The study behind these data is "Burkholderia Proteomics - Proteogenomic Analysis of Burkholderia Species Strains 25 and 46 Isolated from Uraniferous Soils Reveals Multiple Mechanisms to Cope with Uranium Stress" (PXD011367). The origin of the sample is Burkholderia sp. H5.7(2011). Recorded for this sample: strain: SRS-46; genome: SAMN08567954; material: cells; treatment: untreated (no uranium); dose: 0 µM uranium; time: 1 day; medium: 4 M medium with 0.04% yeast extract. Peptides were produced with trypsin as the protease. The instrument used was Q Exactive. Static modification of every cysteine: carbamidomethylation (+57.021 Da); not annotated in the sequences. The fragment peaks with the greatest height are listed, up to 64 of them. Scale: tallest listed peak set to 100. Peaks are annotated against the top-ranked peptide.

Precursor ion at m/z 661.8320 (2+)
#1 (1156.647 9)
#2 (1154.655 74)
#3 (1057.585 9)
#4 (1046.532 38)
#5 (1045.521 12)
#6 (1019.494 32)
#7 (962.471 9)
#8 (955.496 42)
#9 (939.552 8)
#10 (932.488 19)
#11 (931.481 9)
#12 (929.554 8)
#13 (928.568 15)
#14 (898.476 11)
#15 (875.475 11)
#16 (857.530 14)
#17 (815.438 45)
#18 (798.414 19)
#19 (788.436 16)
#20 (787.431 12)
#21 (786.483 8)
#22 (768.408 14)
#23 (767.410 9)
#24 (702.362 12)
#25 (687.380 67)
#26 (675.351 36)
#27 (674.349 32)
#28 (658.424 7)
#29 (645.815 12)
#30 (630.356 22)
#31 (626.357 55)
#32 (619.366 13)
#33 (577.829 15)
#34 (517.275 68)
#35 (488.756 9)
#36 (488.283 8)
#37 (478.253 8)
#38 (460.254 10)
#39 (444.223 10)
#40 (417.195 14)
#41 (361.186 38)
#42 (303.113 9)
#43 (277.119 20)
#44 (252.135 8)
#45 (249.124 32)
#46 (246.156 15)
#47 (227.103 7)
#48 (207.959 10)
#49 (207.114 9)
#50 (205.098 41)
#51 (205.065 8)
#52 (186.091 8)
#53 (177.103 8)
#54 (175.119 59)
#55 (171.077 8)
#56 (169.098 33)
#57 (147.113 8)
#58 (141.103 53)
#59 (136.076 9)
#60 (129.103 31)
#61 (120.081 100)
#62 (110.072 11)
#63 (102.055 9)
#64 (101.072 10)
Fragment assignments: 175.119 -> y1 +R | 460.254 -> y4 +VAD | 517.275 -> y5 +G | 630.356 -> y6 +I | 687.380 -> y7 +G | 815.438 -> y8 +Q | 1019.494 -> y10 +GM[+15.9949] | 205.098 -> b2 +FG | 361.186 -> b4 +VG | 962.471 -> b10 | 798.414 -> y8-17 | 898.476 -> y9-64 | 955.496 -> y10-64 | 444.223 -> b5-64 | 177.103 -> a2 | 101.072 -> Imm-Q | 120.081 -> Imm-F
Likeliest peptide: FGVGM[+15.9949]QGIGVADR
Probability: 99%
Not ruled out: none found
Monoisotopic mass: 1321.6449 Da
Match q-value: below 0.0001
Neutral mass: 1321.649 Da